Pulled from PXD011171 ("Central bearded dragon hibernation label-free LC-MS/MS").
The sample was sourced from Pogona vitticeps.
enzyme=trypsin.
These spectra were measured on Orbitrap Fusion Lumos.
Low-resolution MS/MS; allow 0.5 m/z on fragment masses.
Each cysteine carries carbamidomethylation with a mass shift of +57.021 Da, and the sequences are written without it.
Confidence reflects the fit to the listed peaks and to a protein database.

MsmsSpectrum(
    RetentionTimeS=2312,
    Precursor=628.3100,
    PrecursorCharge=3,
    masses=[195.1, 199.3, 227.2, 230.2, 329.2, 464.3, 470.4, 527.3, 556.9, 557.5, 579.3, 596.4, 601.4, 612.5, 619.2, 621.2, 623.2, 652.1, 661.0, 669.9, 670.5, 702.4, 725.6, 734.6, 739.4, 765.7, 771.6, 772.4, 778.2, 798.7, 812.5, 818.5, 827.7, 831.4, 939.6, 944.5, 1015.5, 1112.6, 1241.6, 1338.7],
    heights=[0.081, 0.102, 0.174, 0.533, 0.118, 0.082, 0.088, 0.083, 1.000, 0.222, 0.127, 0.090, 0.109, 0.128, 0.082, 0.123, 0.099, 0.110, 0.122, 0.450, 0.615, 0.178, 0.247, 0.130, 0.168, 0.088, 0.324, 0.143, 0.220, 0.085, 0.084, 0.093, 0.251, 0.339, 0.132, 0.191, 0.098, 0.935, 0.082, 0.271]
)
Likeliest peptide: TQVSEPEPAIETHTSTR (0.99)
Modified residues: none
Formula: C78H127N23O31
Calculated mass: 1881.9068 Da
Precursor error: +0.7 ppm
Share of listed intensity explained: 69%
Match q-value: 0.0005
Stretches of unproven order: T1-Q2, T14-R17
Peak assignments:
556.9	y10(2+)
1112.6	y10
230.2	b2
669.9	y12(2+)
831.4	y7
1338.7	y12
827.7	y15(2+)
725.6	y13-18(2+)
778.2	y14(2+)
944.5	y8
702.4	y6
939.6	b9
734.6	y13(2+)
612.5	y11-18(2+)
621.2	y11(2+)
661.0	y12-18(2+)
329.2	b3
601.4	y5
1015.5	y9
818.5	y15-18(2+)
470.4	b9(2+)
1241.6	y11
464.3	y4